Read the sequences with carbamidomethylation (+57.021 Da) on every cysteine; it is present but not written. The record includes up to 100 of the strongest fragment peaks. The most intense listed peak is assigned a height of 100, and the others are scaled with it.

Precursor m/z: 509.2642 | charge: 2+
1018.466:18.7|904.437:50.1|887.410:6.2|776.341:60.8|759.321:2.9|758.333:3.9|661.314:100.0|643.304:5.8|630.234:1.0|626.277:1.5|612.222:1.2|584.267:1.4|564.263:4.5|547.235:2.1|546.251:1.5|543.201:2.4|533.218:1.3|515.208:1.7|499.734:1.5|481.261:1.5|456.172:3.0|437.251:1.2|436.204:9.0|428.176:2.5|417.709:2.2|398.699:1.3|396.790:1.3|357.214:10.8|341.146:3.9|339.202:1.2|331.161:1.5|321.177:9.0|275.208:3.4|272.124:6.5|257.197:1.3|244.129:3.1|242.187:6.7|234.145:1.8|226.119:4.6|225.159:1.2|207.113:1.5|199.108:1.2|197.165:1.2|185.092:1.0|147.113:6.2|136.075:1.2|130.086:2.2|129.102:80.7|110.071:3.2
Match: IKDPQDSSK (near certain, 99%)
PTMs: none
Formula: C42H72N12O17
Mass error: +0.0 ppm
Termini: one end was not made by the enzyme
Order not fixed by the main ion series: none
Annotated peaks: {"129.10": "y(1)-H2O", "130.09": "y(1)-NH3", "147.11": "y(1)", "225.16": "b(2)-NH3", "226.12": "PQ internal", "234.15": "y(2)", "242.19": "b(2)", "244.13": "KD internal", "321.18": "y(3)", "331.16": "y(6)²⁺", "339.20": "b(3)-H2O", "341.15": "DPQ internal", "357.21": "b(3)", "428.18": "PQDS internal", "436.20": "y(4)", "456.17": "DPQD internal", "515.21": "PQDSS internal", "546.25": "y(5)-H2O", "547.24": "y(5)-NH3", "564.26": "y(5)", "643.30": "y(6)-H2O", "661.31": "y(6)", "758.33": "y(7)-H2O", "759.32": "y(7)-NH3", "776.34": "y(7)", "887.41": "y(8)-NH3", "904.44": "y(8)"}

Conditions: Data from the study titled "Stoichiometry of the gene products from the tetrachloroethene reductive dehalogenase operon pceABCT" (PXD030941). The digesting enzyme was trypsin. Data acquired on Orbitrap Exploris 480.